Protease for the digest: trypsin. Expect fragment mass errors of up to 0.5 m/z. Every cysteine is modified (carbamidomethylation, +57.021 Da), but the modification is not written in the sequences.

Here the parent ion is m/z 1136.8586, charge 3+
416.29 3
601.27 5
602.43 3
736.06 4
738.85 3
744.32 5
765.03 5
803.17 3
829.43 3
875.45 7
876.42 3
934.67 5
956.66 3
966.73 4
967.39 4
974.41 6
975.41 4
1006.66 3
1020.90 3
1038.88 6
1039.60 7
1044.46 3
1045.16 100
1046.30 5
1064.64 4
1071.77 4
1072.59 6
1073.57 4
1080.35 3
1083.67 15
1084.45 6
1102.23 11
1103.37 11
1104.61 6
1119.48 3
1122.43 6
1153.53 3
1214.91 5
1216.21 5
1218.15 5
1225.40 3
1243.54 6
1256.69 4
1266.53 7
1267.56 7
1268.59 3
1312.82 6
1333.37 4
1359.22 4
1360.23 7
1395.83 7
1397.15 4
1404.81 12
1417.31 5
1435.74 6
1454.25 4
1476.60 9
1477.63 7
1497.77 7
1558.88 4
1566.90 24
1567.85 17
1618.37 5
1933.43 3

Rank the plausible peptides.
LYPSDDSTVHQPGEYDQPLYEVMQEALQR [very strong]

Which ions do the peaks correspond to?
416.29 is y3; 738.85 is y12 2+; 744.32 is y6; 875.45 is y7; 876.42 is y7 13C; 974.41 is y8; 975.41 is y8 13C; 1045.16 is y27 3+; 1083.67 is y18 2+; 1103.37 is y9; 1153.53 is b20 2+; 1216.21 is y20 2+; 1218.15 is b21 2+; 1225.40 is b11-H2O; 1243.54 is b11; 1266.53 is y10; 1267.56 is b22 2+; 1397.15 is b24 2+; 1417.31 is y24 2+; 1476.60 is y12; 1477.63 is y12 13C; 1566.90 is y27 2+

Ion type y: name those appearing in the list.
y3, y6, y7, y8, y9, y10, y12, y18, y20, y24 and y27.

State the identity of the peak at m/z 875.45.
At m/z 875.45 the ion is y7, which denotes the last 7 residues (MQEALQR), charge 1+.

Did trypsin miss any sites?
There are none.

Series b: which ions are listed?
b11, b20, b21, b22 and b24.